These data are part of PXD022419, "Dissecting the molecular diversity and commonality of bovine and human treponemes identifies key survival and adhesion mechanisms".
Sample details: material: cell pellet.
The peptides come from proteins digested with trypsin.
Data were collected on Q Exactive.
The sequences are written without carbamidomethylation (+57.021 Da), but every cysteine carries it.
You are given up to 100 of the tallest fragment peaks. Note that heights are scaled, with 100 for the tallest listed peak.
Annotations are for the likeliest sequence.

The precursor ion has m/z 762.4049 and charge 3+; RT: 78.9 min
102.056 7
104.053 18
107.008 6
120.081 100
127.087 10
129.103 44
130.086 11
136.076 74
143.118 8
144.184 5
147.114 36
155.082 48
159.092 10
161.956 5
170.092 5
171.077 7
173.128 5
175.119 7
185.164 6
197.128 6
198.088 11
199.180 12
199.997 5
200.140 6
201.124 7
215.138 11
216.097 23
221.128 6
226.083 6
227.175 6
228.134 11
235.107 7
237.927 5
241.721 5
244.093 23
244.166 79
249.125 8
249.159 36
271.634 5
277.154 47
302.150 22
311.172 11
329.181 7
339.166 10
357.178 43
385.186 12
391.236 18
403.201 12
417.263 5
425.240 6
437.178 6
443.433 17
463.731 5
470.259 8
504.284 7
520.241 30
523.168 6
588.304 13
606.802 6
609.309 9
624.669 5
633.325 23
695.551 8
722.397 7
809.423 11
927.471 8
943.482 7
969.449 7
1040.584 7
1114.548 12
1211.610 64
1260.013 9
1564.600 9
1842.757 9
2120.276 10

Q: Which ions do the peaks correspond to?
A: y1 +K = 147.11, y2 +P = 244.17, y3 +F = 391.24, y5 +SM = 609.31, y6 +I = 722.40, y7 +S = 809.42, y10 +GFT = 1114.55, y11 +P = 1211.61, b2 +IY = 277.15, b4 +LN = 504.28, b5 +E = 633.33, y1-18 = 129.10, y1-17 = 130.09, b8-18 = 943.48, a2 = 249.16, PG-28 internal = 127.09, PG internal = 155.08, SI-28 internal = 173.13, TI-18 internal = 197.13, NT-18 internal = 198.09, LN-28 internal = 200.14, SI internal = 201.12, TI internal = 215.14, NT internal = 216.10, FT-28 internal = 221.13, NE-18 internal = 226.08, LN internal = 228.13, NE internal = 244.09, FT internal = 249.13, PGF internal = 302.15, INT-18 internal = 311.17, INT internal = 329.18, LNE-18 internal = 339.17, LNE internal = 357.18, PGFT internal = 403.20, LNEI internal = 470.26, YLNE internal = 520.24, E immonium = 102.06, M immonium = 104.05, F immonium = 120.08, Y immonium = 136.08

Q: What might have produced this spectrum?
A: IYLNEINTIPGFTSISMFPK
Certainty: 0.99